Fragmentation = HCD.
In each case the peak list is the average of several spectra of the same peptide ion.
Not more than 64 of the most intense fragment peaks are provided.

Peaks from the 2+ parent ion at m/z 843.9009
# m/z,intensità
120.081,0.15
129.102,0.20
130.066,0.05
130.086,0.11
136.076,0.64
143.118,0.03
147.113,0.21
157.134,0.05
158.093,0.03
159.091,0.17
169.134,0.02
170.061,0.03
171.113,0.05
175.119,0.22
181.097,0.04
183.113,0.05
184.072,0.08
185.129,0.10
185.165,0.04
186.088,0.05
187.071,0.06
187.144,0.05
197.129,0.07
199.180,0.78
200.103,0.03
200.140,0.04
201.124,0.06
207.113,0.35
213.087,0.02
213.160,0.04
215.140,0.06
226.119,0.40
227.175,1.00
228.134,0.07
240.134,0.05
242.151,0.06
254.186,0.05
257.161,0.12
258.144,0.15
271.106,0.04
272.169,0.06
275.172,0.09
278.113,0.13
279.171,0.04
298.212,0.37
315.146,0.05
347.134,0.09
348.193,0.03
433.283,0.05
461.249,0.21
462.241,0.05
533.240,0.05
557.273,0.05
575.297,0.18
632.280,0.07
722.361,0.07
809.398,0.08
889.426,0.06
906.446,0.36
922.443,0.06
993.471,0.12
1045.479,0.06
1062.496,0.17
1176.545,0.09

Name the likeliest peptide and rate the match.
LLAYNC[Oxidation]SPSFNWQK, 99%

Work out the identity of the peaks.
m/z 227.175: b2+
m/z 199.180: a2+
m/z 136.076: imm(Y)
m/z 298.212: b3+
m/z 906.446: y7+
m/z 147.113: y1+
m/z 461.249: y3+
m/z 129.102: y1-H2O+
m/z 159.091: imm(W)
m/z 120.081: imm(F)
m/z 258.144: y2-NH3+
m/z 278.113: internal YN
m/z 993.471: y8+
m/z 257.161: y2-H2O+
m/z 130.086: y1-NH3+
m/z 185.129: internal LA
m/z 275.172: y2+
m/z 809.398: y6+
m/z 632.280: internal PSFNW
m/z 722.361: y5+
m/z 889.426: y7-NH3+
m/z 315.146: internal WQ
m/z 157.134: internal LA-CO
m/z 462.241: internal LAYN
m/z 348.193: internal LAY